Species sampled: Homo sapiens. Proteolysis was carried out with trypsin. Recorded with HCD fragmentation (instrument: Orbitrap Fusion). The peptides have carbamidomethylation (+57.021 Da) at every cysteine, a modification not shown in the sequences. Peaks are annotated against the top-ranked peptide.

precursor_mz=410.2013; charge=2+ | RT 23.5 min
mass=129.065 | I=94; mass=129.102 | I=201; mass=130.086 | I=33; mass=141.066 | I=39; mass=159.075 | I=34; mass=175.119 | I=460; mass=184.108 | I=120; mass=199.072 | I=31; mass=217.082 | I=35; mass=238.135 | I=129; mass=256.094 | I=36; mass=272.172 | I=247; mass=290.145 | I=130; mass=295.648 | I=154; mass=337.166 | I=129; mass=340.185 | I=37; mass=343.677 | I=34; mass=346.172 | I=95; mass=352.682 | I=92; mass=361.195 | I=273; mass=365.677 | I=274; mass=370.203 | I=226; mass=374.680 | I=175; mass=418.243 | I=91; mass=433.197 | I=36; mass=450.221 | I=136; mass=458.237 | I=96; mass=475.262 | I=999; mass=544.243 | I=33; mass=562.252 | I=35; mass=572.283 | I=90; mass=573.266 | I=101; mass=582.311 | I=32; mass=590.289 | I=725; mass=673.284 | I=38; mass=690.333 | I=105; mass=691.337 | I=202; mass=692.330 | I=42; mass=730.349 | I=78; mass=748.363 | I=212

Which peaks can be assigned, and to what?
129.065 (b2) | 141.066 (internal-GT-H2O) | 159.075 (internal-GT) | 175.119 (y1) | 199.072 (internal-TD-H2O) | 217.082 (internal-TD) | 238.135 (y4 2+) | 290.145 (y2) | 295.648 (y5 2+) | 337.166 (y6-H2O 2+) | 346.172 (y6 2+) | 365.677 (y7-H2O 2+) | 374.680 (y7 2+) | 418.243 (y3) | 458.237 (y4-NH3) | 475.262 (y4) | 572.283 (y5-H2O) | 573.266 (y5-NH3) | 590.289 (y5) | 691.337 (y6) | 730.349 (y7-H2O) | 748.363 (y7)

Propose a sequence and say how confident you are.
AGTDGKDR
Probability: 0.99
Runners-up: none close

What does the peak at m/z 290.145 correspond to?
m/z 290.145 is identified as y2, representing the last 2 residues (DR), charge 1+.

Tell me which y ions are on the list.
y1, y2, y3, y4, y5, y6 and y7.

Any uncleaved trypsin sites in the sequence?
1; cleavage was missed after K6.

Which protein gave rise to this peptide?
ATP-dependent RNA helicase DHX15 (DHX15, O43143), residues 20 to 27.